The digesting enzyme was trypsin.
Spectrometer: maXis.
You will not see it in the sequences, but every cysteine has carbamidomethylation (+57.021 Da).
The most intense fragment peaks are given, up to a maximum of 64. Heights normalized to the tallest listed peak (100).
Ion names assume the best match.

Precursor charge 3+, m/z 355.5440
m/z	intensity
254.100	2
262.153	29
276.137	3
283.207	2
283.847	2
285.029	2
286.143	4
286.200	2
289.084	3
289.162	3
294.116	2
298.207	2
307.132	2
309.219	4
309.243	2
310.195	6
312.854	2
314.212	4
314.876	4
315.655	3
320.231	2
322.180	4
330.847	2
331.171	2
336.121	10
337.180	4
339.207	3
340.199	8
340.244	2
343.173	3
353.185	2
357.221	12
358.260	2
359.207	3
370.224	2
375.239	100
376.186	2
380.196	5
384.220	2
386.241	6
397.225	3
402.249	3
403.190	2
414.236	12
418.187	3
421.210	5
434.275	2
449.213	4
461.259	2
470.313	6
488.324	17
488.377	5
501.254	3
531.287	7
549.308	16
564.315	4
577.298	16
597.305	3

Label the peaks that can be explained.
y3 (375.239); y2 (262.153); y4 (488.324); b5 (577.298); a5 (549.308); b4 (414.236); internal DGY (336.121); y4-H2O (470.313); a4 (386.241); internal LLS (314.212); internal LDG (286.143); b6-NH3++ (337.180); b3-H2O (339.207)

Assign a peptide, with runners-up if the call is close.
KLDGYLLSR (good)

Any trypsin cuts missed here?
After K1; 1 in total.

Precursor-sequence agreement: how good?
Using the theoretical m/z of 355.5415, one obtains an error of +7.1 ppm.

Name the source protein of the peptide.
Translation elongation factor EF1B beta/delta subunit guanine nucleotide exchange domain-containing protein (LOC123425324, M0YVB7), residues 15 to 23.

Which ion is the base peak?
The m/z 375.239 peak is y3, meaning the last 3 residues (LSR), charge 1+.